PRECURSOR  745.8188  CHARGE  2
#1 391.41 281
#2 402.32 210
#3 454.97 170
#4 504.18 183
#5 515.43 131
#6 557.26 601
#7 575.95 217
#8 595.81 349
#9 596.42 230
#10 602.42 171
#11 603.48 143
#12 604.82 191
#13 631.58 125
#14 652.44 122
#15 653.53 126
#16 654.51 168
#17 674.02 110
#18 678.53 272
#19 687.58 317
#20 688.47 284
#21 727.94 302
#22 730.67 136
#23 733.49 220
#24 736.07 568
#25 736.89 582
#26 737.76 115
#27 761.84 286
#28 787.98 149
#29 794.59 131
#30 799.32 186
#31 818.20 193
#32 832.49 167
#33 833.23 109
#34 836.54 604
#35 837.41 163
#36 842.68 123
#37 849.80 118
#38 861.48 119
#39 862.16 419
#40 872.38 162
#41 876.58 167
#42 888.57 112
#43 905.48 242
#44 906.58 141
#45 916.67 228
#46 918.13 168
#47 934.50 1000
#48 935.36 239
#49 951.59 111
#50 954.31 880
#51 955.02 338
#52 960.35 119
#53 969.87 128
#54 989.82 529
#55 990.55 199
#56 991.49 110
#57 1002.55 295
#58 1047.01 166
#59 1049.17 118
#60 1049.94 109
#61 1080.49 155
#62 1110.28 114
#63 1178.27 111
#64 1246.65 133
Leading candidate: LAQEDPSFNFS[Phospho]R
Confidence: 98%
Modifications: phosphorylation on S11
Elemental formula: C62H92N17O24P
Bond coverage: 4 of 11
Neutral mass: 1489.623 Da
Interpreted peaks: y7+ 934.50, b5+ 557.26, b6+ 654.51, b8+ 888.57, b9+ 1002.55, y3-H3PO4+ 391.41, y5-H3PO4+ 652.44, y7-H3PO4+ 836.54, y8-H3PO4+ 951.59, y9-H3PO4+ 1080.49, parent-H2O++ 736.89, y7+ isotope 935.36

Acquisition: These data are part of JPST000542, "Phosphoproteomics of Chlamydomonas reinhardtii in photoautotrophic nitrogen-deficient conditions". Sample details: organism: Chlamydomonas reinhardtii; material: cells; genotype: wild type; medium: photoautotrophic, nitrogen-deficient, air with 5% CO2. Cleavage enzyme: trypsin. Tandem mass spectra were obtained on LTQ Orbitrap. Expect fragment mass errors of up to 0.5 m/z.